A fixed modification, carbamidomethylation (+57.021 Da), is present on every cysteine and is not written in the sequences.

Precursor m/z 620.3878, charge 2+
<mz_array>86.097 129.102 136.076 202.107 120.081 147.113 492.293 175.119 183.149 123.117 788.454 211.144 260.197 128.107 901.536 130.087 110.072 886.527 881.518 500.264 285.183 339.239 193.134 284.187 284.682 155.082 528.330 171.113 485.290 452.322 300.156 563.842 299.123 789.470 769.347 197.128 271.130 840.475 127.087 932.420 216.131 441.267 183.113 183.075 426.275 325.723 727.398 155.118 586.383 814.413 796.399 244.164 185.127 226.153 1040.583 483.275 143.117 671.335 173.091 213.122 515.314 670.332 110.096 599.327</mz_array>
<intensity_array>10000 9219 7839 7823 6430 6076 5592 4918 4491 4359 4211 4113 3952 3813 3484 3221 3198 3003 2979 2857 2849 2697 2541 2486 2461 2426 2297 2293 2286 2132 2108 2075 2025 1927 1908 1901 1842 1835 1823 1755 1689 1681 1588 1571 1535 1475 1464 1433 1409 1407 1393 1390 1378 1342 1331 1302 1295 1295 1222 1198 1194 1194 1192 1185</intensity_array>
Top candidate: (+26)-LAKLSDGVAVLK
Reliability: 75%
Fragment matches: imm. L/I 86.097 | y1-H2O 129.102 | y1-NH3 130.087 | y1 147.113 | a2 183.149 | b2-H2O 193.134 | b2 211.144 | y2 260.197 | y6-NH3^2+ 285.183 | b3 339.239 | b4 452.322 | y10^2+ 515.314 | y8 788.454 | b9 881.518 | y9 901.536

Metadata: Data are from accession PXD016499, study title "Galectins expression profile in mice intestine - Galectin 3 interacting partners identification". organism=Mus musculus. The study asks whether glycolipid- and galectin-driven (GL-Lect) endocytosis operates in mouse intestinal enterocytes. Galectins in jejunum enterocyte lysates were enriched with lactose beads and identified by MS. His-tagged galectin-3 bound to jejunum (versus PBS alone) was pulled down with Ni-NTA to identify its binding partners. Experimental condition: strain: C57BL/6; material: jejunum enterocytes. Enzyme: trypsin. Precursor fragmentation: HCD.